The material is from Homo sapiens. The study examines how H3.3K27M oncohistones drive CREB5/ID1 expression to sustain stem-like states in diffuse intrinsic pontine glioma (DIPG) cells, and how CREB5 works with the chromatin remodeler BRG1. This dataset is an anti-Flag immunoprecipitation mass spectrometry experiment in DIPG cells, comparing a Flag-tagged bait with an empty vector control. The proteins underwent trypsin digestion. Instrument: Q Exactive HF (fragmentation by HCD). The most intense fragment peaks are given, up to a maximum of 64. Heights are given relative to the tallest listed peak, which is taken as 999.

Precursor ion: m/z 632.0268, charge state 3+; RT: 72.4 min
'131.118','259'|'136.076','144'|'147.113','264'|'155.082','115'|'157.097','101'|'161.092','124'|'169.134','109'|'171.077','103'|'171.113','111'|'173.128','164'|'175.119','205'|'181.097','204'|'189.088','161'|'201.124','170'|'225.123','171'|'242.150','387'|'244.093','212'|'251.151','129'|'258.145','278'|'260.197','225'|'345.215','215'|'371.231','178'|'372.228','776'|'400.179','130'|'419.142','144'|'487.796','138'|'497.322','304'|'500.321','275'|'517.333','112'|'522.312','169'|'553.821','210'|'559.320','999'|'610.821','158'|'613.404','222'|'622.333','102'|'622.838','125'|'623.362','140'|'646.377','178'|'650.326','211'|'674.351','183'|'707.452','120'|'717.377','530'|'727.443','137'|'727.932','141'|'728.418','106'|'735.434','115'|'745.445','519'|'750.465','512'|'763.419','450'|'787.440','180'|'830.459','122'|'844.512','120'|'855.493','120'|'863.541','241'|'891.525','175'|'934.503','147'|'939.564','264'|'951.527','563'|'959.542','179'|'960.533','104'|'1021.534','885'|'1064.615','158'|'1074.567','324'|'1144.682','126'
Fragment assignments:
y1 +K	147.11
y6	717.38
y7 +L	830.46
b4	497.32
b6 +PI	707.45
b8 +ED	951.53
b9 +I	1064.62
b13(2+)	745.45
y2-18	258.15
b8-17	934.50
Interpretation: RIQVPIEDILPSKEEK (confidence 0.90)
Precursor error: +0.8 ppm | Cleavages seen: 7 of 15 | Species: Homo sapiens | Observed mass: 1893.059 Da | Residues whose order the peaks leave open: R1-V4, P5-I6, E7-D8, P11-K13